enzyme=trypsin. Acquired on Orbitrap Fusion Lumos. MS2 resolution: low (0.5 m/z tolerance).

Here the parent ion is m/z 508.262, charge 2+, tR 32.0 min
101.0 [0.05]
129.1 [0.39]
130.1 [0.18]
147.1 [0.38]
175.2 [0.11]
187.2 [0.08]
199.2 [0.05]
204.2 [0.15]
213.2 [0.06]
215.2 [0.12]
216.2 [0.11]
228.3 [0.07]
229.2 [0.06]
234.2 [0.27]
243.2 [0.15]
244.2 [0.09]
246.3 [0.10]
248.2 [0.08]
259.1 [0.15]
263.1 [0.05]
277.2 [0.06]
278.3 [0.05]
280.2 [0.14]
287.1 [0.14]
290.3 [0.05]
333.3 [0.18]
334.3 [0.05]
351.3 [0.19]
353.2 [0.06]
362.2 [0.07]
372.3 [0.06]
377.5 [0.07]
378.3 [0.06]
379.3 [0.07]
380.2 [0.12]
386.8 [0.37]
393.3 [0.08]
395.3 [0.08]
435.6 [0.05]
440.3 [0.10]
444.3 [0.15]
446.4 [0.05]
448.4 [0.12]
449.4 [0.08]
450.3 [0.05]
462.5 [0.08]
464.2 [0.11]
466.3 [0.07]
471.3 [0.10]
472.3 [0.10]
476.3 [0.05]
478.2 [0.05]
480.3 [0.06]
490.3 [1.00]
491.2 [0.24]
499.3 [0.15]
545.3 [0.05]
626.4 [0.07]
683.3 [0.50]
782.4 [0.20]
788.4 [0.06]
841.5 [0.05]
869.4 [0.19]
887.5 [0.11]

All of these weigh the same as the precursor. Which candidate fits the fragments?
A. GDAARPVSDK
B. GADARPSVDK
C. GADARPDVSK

It's C: GADARPDVSK.

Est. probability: 0.99
What each peak is: b7 = 683.3; b2 = 129.1; y1 = 147.1; y7 2+ = 386.8; y2 = 234.2; b8 = 782.4; y6 2+ = 351.3; b9 = 869.4; y3 = 333.3; precursor-H2O 2+ = 499.3; y8 2+ = 444.3; a4 = 287.1; y4 = 448.4; y8 = 887.5; b5 = 471.3; y5 = 545.3; a9 = 841.5; a2 = 101.0